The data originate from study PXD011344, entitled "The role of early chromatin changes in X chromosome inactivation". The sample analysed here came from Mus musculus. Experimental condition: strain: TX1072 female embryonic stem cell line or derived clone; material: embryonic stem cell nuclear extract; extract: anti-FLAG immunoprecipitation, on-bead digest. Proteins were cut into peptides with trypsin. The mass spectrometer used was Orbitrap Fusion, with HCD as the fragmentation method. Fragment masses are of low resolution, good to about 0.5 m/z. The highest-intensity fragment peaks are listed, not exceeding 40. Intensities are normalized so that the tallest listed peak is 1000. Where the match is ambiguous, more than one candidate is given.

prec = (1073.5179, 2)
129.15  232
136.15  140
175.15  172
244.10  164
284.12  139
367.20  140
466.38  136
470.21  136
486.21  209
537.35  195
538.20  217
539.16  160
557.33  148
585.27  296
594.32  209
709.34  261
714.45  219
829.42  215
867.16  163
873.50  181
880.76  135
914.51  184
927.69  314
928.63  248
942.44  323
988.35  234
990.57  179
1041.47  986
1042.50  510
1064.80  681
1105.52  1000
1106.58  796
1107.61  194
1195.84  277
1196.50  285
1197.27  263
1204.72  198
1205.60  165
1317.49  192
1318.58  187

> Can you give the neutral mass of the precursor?
That works out to 2145.021 Da: (m/z − 1.00728) × 2.

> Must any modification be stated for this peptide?
Nope.

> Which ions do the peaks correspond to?
594.32: y5+; 709.34: y6+ +D; 1105.52: y9+ +PWI; 1204.72: y10+ +V; 927.69: y16++; 486.21: b4+; 585.27: b5+ +V; 714.45: b6+ +E; 829.42: b7+ +D; 942.44: b8+ +L; 1041.47: b9+ +V; 129.15: y1-H2O+; 990.57: y8-H2O+; 557.33: a5+; 914.51: a8+; 1064.80: p-H2O++; 1042.50: b9+ M+1; 1106.58: y9+ M+1; 1205.60: y10+ M+1

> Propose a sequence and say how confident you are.
YQGHVEDLVPWIDECKSK
Match confidence: 99%

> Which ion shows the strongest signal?
That's y9+ at m/z 1105.52, in other words the last 9 residues (PWIDECKSK), charge 1+.

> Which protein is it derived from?
Microtubule-actin cross-linking factor 1, isoforms 1/2/3/4 (Macf1, Q9QXZ0), residues 4872 to 4889.

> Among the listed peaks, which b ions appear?
b4, b5, b6, b7, b8 and b9.

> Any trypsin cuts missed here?
1: after K16.